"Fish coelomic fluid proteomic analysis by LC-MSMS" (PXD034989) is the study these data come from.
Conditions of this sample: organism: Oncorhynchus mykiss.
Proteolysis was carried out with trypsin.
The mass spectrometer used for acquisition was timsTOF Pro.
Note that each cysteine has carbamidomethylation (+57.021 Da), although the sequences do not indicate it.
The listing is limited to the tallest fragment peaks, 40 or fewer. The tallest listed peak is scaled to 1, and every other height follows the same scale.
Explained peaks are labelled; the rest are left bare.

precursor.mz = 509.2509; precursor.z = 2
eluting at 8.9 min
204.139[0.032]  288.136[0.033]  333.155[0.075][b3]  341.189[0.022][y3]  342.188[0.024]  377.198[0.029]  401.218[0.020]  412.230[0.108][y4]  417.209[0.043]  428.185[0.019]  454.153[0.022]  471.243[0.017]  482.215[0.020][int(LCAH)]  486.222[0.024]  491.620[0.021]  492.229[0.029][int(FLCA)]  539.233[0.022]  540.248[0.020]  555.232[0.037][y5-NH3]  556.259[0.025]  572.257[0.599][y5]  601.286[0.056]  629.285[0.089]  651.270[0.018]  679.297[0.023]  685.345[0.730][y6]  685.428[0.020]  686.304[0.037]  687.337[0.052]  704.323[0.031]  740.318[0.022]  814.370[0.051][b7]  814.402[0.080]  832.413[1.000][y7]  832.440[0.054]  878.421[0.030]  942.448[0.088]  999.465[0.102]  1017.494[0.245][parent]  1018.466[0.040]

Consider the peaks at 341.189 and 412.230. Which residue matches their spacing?
The gap is 71.041, which matches alanine (A), residue mass 71.037.

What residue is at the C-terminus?
It is lysine (K).

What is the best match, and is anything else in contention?
GQFLCAHGK
Chance of being right: 0.99

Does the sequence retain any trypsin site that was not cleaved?
The peptide contains none.

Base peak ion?
The peak at m/z 832.413 is y7: the last 7 residues (FLCAHGK), charge 1+.

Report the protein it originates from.
EGF-like domain-containing protein (A0A8C7SEL4, Oncorhynchus mykiss), residues 69 to 77; number of other genes with the same peptide: 8.

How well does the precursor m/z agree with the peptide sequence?
The m/z calculates to 509.2504, so the error is +1.0 ppm.